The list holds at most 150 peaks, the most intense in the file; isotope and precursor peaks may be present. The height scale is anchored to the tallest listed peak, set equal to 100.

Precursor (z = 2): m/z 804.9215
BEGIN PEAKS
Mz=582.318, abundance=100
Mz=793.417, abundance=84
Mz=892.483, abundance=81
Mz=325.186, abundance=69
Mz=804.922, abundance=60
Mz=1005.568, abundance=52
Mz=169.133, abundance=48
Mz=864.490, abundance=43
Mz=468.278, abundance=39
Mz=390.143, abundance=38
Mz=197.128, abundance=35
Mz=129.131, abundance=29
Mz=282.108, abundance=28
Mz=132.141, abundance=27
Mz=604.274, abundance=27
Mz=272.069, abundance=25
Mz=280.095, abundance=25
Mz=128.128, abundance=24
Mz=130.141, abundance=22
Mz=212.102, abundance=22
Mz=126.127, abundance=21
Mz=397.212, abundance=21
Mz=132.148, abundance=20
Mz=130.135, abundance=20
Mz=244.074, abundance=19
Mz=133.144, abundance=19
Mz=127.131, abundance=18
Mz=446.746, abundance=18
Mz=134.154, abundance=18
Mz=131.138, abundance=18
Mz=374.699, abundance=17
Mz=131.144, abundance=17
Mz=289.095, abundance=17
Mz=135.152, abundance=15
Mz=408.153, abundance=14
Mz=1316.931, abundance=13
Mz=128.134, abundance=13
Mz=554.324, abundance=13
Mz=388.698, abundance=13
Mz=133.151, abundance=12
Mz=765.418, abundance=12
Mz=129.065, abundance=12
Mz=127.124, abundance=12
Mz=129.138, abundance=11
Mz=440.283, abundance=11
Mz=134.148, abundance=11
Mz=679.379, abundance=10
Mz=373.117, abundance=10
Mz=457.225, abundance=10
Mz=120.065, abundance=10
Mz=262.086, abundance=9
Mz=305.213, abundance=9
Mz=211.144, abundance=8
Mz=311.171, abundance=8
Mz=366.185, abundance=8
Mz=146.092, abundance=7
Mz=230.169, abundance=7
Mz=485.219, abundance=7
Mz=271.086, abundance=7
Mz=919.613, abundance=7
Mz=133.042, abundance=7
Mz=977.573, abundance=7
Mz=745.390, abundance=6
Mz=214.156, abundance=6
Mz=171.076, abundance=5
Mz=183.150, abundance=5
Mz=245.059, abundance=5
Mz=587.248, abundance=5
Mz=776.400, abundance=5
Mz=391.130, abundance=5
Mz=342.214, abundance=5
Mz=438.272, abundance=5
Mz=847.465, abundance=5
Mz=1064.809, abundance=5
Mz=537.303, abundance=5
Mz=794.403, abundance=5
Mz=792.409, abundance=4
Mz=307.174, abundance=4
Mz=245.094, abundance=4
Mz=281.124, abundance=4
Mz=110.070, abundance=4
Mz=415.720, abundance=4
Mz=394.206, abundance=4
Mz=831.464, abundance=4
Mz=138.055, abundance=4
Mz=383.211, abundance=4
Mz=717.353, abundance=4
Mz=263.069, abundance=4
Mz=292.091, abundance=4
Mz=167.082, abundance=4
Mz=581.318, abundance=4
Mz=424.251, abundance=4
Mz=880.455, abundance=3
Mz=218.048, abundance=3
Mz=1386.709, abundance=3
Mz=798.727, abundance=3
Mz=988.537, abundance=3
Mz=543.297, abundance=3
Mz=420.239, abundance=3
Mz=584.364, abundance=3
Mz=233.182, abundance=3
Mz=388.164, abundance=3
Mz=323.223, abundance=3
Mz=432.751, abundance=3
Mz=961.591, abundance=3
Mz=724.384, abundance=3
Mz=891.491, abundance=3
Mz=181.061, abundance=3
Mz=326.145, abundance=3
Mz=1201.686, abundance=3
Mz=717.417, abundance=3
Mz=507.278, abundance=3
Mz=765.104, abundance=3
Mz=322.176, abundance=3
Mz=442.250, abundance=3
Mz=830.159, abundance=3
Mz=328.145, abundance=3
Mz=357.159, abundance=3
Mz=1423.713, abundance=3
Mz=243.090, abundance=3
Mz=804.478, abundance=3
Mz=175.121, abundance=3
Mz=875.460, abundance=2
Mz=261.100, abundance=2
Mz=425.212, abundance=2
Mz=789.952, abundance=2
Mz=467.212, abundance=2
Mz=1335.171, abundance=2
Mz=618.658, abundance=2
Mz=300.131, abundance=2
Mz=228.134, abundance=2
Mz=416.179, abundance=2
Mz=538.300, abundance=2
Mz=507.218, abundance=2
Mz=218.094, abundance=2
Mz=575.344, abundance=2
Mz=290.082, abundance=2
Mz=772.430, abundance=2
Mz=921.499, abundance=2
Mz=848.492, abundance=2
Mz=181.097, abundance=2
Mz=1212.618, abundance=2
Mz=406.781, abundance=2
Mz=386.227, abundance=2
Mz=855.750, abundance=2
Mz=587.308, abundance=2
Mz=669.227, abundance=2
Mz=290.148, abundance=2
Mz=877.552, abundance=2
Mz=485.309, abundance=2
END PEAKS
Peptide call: (tmtpro)-YNPNVLPVQC(cam)T - 0.99
Elemental formula: C65[13C]7H114N16[15N]2O21S
Monoisotopic mass: 1607.8302 Da
Error: -1.1 ppm
Share of listed intensity explained: 72%
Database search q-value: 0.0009
Measured neutral mass: 1607.828 Da
Order not fixed by the main ion series: P3-N4
Fragment assignments:
b2: 582.318
b4: 793.417
b5: 892.483
internal PVQ: 325.186
prec++: 804.922
b6: 1005.568
internal PV-CO: 169.133
a5: 864.490
b1: 468.278
y3-H2O: 390.143
internal PV: 197.128
reporter ion: 129.131
reporter ion: 132.141
y5: 604.274
y2: 280.095
reporter ion: 128.128
reporter ion: 130.141
internal NP: 212.102
reporter ion: 126.127
reporter ion: 132.148
reporter ion: 130.135
reporter ion: 133.144
reporter ion: 127.131
reporter ion: 134.154
reporter ion: 131.138
reporter ion: 131.144
internal QC(cam): 289.095
reporter ion: 135.152
y3: 408.153
reporter ion: 128.134
a2: 554.324
reporter ion: 133.151
a4: 765.418
reporter ion: 127.124
reporter ion: 129.138
a1: 440.283
reporter ion: 134.148
y1: 120.065
y2-H2O: 262.086
intact tag: 305.213
internal LP: 211.144
internal PNV: 311.171
internal PVQC(cam): 485.219
imm(C(cam)): 133.042
a6: 977.573
internal LP-CO: 183.150
y5-NH3: 587.248
y3-NH3: 391.130
internal LPVQ: 438.272
y6: 717.353
b6-NH3: 988.537
internal VQC(cam): 388.164
internal NPN: 326.145
b8: 1201.686
b5-NH3: 875.460
internal QC(cam)-CO: 261.100
internal NPNV: 425.212
internal VQ: 228.134
y4: 507.218

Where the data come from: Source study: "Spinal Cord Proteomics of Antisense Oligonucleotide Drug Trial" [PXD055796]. This one is from Homo sapiens. Recorded for this sample: run type: fraction series; material: spinal cord tissue; extract: high-pH reversed-phase peptide fraction; fraction: 86. The protease used was trypsin. Instrument: Orbitrap Astral, HCD.